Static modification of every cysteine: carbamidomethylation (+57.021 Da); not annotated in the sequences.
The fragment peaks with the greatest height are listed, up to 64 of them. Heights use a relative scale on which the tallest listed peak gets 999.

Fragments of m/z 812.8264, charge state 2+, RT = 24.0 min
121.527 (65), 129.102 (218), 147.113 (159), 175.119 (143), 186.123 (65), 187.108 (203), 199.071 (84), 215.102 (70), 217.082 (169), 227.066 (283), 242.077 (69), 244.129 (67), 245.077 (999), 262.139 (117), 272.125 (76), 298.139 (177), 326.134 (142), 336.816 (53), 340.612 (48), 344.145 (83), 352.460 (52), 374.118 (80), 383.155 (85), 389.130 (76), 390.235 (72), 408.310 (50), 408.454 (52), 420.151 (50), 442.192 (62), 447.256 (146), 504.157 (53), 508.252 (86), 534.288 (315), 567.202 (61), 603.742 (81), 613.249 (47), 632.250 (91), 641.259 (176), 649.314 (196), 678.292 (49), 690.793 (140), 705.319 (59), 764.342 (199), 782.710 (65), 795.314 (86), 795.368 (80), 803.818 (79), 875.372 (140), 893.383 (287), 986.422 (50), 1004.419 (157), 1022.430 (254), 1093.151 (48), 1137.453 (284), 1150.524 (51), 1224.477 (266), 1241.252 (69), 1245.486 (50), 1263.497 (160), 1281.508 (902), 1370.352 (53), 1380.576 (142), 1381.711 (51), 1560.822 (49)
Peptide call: EDVGSDEEDDSGKDK (prob. 0.99)
Mods: none
Elemental formula: C62H97N17O34
Mass error: -0.1 ppm
Cleavages seen: 13 of 14
Ion assignments:
| m/z | ion |
|---|---|
| 129.102 | y1-H2O |
| 147.113 | y1 |
| 186.123 | internal GK |
| 187.108 | internal DV-CO |
| 215.102 | internal DV |
| 217.082 | a2 |
| 227.066 | b2-H2O |
| 244.129 | y2-H2O |
| 245.077 | b2 |
| 262.139 | y2 |
| 272.125 | internal DVG |
| 326.134 | b3-H2O |
| 344.145 | b3 |
| 374.118 | internal DEE |
| 383.155 | b4-H2O |
| 389.130 | internal GSDE |
| 390.235 | y3 |
| 447.256 | y4 |
| 534.288 | y5 |
| 603.742 | y11-H2O++ |
| 632.250 | y12-H2O++ |
| 641.259 | y12++ |
| 649.314 | y6 |
| 690.793 | y13++ |
| 764.342 | y7 |
| 803.818 | precursor-H2O++ |
| 875.372 | y8-H2O |
| 893.383 | y8 |
| 1004.419 | y9-H2O |
| 1022.430 | y9 |
| 1137.453 | y10 |
| 1224.477 | y11 |
| 1263.497 | y12-H2O |
| 1281.508 | y12 |
| 1380.576 | y13 |

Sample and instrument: Species of origin: Homo sapiens. Conditions of this sample: clinical group: histologically normal; time: adult; material: ovary; extract: SDS-PAGE gel protein fractionation; method: gel fractionation, LTQ Orbitrap Elite; fraction: 10. For these spectra the fragmentation method was HCD.